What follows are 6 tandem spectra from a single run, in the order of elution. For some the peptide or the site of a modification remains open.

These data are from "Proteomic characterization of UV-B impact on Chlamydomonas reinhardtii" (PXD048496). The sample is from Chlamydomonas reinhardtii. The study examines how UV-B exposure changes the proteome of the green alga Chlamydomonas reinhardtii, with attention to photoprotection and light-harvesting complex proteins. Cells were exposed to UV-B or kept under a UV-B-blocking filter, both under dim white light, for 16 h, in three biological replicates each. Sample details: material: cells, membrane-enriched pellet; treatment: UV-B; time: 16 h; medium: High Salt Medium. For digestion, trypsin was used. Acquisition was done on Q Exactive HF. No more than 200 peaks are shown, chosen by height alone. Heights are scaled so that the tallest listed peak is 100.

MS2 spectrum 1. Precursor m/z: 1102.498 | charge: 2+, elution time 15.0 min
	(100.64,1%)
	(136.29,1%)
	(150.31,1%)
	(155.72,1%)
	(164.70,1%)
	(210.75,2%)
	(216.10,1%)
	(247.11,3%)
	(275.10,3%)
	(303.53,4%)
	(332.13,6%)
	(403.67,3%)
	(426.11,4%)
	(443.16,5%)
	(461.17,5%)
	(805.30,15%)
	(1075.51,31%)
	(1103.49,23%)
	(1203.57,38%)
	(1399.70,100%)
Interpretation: [Formyl]-M[Oxidation]VGESQEPVGAGVGGSQQGGSNK (35%)
Fragment annotation:
- 216.10: SQ internal
- 247.11: a2
- 332.13: b3
- 443.16: b4-H2O
- 461.17: b4
- 805.30: b7
- 1075.51: y12
- 1203.57: y14
- 1399.70: y16

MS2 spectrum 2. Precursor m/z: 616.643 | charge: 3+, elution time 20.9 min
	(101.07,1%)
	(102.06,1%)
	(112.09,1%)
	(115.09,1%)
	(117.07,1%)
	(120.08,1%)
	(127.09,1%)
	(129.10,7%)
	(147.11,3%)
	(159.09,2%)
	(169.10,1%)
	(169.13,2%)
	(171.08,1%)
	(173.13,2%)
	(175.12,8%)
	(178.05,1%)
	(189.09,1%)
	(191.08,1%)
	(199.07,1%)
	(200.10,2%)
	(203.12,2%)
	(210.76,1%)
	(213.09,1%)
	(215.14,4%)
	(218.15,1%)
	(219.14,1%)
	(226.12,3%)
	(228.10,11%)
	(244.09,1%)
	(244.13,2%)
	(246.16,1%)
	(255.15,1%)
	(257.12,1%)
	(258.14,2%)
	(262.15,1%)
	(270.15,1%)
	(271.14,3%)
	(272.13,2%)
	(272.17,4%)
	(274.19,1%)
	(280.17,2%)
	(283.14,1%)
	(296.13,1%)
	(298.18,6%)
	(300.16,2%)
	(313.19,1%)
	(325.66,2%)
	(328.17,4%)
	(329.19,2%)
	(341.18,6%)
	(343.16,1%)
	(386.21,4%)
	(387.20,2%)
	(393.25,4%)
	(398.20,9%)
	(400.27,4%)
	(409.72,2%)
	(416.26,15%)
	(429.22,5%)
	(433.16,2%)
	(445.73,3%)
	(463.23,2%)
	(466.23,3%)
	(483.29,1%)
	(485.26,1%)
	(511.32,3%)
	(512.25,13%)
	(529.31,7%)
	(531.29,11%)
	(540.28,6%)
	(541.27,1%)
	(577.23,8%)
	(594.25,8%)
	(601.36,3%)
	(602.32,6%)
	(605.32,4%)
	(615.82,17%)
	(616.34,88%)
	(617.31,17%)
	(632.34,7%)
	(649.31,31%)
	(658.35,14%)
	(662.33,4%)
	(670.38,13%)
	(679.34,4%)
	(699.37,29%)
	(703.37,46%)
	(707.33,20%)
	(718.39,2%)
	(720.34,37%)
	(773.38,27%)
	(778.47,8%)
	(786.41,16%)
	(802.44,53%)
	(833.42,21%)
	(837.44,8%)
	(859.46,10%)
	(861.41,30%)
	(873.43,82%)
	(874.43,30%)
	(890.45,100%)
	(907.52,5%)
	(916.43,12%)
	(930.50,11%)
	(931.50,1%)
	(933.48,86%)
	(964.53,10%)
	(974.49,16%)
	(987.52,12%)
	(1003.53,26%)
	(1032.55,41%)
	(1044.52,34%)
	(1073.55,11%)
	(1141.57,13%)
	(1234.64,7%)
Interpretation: KGEQELPGLTDEEKPR + a sodium ion in place of a proton (+21.982 Da) (site open) (90%)
Protein's organism: Chlamydomonas reinhardtii
Fragment annotation:
- 101.07: Imm-Q
- 102.06: Imm-E
- 112.09: Imm-R-NH3
- 169.10: b2-NH3
- 175.12: y1
- 255.15: y2-NH3
- 272.17: y2
- 387.20: y6 2+
- 400.27: y3
- 485.26: y8-H2O 2+
- 529.31: y4
- 577.23: b5-NH3
- 594.25: b5
- 658.35: y5
- 679.34: a6
- 707.33: b6
- 773.38: y6
- 861.41: b8
- 874.43: y7
- 974.49: b9
- 987.52: y8
- 1044.52: y9
- 1141.57: y10

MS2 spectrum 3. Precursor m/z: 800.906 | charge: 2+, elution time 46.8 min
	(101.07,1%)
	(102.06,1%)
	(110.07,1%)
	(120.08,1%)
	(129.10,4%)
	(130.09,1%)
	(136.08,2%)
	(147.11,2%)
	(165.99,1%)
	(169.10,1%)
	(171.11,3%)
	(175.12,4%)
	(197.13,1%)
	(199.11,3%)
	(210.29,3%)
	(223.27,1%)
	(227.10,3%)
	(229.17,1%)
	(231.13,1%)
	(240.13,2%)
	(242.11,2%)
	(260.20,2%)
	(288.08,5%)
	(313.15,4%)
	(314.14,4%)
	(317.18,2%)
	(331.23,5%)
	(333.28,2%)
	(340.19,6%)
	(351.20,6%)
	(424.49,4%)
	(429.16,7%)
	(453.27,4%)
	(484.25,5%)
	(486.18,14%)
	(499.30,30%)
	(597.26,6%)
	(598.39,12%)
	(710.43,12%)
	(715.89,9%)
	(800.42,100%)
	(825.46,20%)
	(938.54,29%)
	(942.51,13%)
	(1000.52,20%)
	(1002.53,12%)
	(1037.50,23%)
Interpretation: [Formyl]-GLDDGLLDM[Oxidation]KPGGIR (85%)
Chemical formula: C67H113N19O24S | Calculated mass: 1599.7927 Da | Intensity explained: 36% | Protein's organism: Chlamydomonas reinhardtii
Fragment annotation:
- 171.11: a2
- 175.12: y1
- 199.11: b2
- 288.08: DDG internal
- 314.14: b3
- 429.16: b4
- 486.18: b5
- 499.30: y5
- 710.43: y7-CH4SO
- 825.46: y8-CH4SO
- 938.54: y9-CH4SO
- 1002.53: y9

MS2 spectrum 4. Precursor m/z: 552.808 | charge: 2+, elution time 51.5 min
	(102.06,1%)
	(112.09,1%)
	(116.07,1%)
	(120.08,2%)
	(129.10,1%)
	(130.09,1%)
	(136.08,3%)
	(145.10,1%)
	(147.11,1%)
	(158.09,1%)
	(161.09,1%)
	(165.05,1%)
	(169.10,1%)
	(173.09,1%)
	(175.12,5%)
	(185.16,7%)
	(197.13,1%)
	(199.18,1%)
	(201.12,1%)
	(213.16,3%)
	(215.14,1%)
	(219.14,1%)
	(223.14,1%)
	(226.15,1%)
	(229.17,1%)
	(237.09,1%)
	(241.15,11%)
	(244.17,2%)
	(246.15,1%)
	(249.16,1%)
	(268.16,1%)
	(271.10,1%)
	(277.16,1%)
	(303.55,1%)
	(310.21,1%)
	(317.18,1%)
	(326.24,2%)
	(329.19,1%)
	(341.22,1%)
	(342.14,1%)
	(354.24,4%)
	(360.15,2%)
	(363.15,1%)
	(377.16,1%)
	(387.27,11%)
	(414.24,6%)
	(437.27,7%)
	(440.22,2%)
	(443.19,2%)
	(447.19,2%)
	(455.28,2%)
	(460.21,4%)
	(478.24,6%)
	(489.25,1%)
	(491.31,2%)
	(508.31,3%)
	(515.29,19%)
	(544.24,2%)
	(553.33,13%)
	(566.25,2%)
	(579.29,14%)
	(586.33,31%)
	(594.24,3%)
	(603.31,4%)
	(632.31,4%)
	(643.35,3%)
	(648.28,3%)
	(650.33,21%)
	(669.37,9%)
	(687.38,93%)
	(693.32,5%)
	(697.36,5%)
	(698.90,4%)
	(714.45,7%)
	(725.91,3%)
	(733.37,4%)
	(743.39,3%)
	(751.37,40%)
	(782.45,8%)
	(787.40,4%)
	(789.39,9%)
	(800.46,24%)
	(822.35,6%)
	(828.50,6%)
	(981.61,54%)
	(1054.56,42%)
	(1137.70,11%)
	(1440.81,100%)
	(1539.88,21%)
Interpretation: [Formyl]-VLLTATGVM[Oxidation]R (90%)
Chemical formula: C47H85N13O15S | Calculated mass: 1103.6009 Da | Intensity explained: 43% | Protein's organism: Chlamydomonas reinhardtii
Fragment annotation:
- 112.09: Imm-R-NH3
- 158.09: y1-NH3
- 175.12: y1
- 213.16: a2
- 223.14: b2-H2O
- 241.15: b2
- 326.24: a3
- 354.24: b3
- 414.24: y4-CH4SO
- 437.27: b4-H2O
- 455.28: b4
- 478.24: y4
- 508.31: b5-H2O
- 515.29: y5-CH4SO
- 579.29: y5
- 586.33: y6-CH4SO
- 632.31: y6-H2O
- 650.33: y6
- 687.38: y7-CH4SO
- 733.37: y7-H2O
- 751.37: y7
- 800.46: y8-CH4SO

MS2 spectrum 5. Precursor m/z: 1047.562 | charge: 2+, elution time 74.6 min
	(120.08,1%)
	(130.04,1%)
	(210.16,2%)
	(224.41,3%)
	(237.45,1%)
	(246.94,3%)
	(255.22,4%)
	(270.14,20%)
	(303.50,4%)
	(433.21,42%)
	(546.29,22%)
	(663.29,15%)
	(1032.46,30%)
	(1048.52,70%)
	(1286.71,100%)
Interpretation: [Formyl]-IQYIYVPSKEDLGAAALSK (40%)
Fragment annotation:
- 270.14: b2
- 433.21: b3
- 546.29: b4
- 1286.71: y13

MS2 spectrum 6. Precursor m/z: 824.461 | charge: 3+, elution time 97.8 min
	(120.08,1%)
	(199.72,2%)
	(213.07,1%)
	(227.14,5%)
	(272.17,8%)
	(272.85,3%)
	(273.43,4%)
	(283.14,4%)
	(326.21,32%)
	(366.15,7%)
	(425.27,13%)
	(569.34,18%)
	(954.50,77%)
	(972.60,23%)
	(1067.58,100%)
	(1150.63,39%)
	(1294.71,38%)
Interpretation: [Formyl]-VVVVANPANTNALILAENAPSIPR (40%)
Fragment annotation:
- 227.14: b2
- 272.17: y2
- 326.21: b3
- 425.27: b4
- 569.34: y5
- 954.50: y9
- 1067.58: y10